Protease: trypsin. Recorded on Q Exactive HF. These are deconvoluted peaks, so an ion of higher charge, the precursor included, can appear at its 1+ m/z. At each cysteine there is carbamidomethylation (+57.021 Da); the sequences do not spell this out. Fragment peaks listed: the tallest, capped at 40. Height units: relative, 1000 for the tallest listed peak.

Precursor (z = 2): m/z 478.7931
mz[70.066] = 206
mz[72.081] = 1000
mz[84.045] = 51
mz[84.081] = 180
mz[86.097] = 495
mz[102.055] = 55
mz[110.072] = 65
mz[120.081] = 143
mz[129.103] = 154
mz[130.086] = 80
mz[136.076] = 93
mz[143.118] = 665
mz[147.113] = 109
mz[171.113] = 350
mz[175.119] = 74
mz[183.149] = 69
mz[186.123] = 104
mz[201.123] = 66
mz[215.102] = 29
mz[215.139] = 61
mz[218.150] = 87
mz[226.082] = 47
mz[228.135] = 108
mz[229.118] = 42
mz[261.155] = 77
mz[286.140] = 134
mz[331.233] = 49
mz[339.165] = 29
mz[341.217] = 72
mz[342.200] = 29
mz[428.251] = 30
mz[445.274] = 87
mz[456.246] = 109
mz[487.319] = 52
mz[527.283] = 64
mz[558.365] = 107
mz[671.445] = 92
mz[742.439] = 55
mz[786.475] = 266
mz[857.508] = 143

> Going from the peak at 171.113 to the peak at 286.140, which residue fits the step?
Observed 115.027, residue mass 115.027, matched to aspartate (D).

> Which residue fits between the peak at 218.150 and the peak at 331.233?
Here the gap is 113.083, a match for leucine or isoleucine (L/I) with its residue mass of 113.084.

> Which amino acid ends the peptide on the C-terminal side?
That is lysine (K).

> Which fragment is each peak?
72.08 is Imm-V, 143.12 is a2, 86.10 is Imm-L/I, 171.11 is b2, 786.48 is y7, 84.08 is Imm-K-NH3, 129.10 is y1-H2O, 857.51 is y8, 286.14 is b3, 147.11 is y1, 456.25 is internal DLIN, 228.14 is internal IN, 558.37 is y5, 671.45 is y6, 218.15 is y2, 445.27 is y4, 130.09 is y1-NH3, 341.22 is internal LIN, 201.12 is y2-NH3, 331.23 is y3, 229.12 is internal DL, 428.25 is y4-NH3, 342.20 is internal DLI

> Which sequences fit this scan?
1. VADLINIAK (confidence 99%)

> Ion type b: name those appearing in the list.
b2 and b3.

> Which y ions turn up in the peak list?
y1, y2, y3, y4, y5, y6, y7 and y8.

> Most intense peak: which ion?
m/z 72.081 is labelled Imm-V, which refers to the immonium ion of valine.

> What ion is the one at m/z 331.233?
The signal at m/z 331.233 is annotated y3: the last 3 residues (IAK), charge 1+.